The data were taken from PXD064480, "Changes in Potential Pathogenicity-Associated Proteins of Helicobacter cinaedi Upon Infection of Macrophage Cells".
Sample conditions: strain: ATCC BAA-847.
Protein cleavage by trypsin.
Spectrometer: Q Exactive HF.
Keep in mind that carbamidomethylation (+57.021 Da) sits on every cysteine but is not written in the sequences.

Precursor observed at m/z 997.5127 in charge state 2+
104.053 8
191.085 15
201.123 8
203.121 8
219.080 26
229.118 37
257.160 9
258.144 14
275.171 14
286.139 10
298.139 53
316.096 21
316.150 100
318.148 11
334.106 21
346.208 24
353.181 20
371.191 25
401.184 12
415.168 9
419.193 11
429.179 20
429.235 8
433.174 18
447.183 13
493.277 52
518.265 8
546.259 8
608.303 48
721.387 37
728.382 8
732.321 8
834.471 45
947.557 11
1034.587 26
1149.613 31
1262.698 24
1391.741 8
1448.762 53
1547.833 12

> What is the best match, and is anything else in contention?
LDSMVGELDSILLDFAQK 99%

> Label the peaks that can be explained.
  316.150 b3
  1448.762 y13
  298.139 b3-H2O
  493.277 y4
  608.303 y5
  834.471 y7
  721.387 y6
  229.118 b2
  1149.613 y10
  219.080 internal SM
  1034.587 y9
  346.208 y3
  1262.698 y11
  334.106 internal DSM
  316.096 internal DSM-H2O
  429.179 b4-H2O
  433.174 internal DSMV
  191.085 internal SM-CO
  258.144 y2-NH3
  275.171 y2
  1547.833 y14
  947.557 y8
  318.148 internal SMV
  286.139 internal VGE
  257.160 y2-H2O
  429.235 internal LDSI
  1391.741 y12
  104.053 imm M
  732.321 b7
  201.123 a2
  518.265 a5
  546.259 b5

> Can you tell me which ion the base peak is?
The ion at m/z 316.150 is b3, corresponding to the first 3 residues (LDS), charge 1+.

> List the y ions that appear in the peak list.
y2, y3, y4, y5, y6, y7, y8, y9, y10, y11, y12, y13 and y14.

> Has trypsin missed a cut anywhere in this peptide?
None.

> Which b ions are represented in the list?
b2, b3, b5 and b7.